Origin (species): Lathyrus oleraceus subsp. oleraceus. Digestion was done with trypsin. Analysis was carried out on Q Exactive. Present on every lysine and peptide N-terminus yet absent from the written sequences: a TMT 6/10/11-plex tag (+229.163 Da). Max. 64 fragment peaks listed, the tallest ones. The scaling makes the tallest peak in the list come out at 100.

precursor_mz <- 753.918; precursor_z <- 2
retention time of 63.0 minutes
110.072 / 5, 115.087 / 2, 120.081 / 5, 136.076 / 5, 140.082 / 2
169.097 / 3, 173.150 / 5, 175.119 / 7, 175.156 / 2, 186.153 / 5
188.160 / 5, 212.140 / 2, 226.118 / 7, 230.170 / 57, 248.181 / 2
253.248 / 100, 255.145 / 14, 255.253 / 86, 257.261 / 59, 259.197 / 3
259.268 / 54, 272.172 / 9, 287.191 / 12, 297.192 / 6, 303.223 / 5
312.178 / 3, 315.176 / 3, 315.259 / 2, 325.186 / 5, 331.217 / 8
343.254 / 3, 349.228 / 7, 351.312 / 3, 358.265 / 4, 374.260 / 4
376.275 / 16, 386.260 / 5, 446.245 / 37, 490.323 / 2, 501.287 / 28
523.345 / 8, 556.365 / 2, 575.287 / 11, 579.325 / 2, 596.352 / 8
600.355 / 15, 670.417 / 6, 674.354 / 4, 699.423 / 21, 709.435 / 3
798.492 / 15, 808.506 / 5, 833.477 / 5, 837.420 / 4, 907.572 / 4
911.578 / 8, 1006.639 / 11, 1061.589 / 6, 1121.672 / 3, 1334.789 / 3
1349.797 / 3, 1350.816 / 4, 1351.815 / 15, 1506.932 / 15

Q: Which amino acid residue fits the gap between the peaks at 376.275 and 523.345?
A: The separation is 147.070, consistent with phenylalanine (F) at residue mass 147.068.

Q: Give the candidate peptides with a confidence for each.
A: TN[Deamidated]EVYFFK
How sure: secure

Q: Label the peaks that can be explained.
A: 230.17 cleaved tag, 446.25 b2, 376.28 y1, 575.29 b3, 331.22 b1, 523.35 y2, 670.42 y3, 1061.59 y6, 120.08 Imm-F, 303.22 a1, 136.08 Imm-Y, 833.48 y4, 358.27 y1-H2O, 837.42 b5, 674.35 b4

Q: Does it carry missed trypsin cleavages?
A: No site was missed.

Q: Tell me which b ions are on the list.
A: b1, b2, b3, b4 and b5.

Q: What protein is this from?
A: Albumin-2 (P08688, Pisum sativum), residues 184 to 191 (shared; other genes: 3).

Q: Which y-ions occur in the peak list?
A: y1, y2, y3, y4 and y6.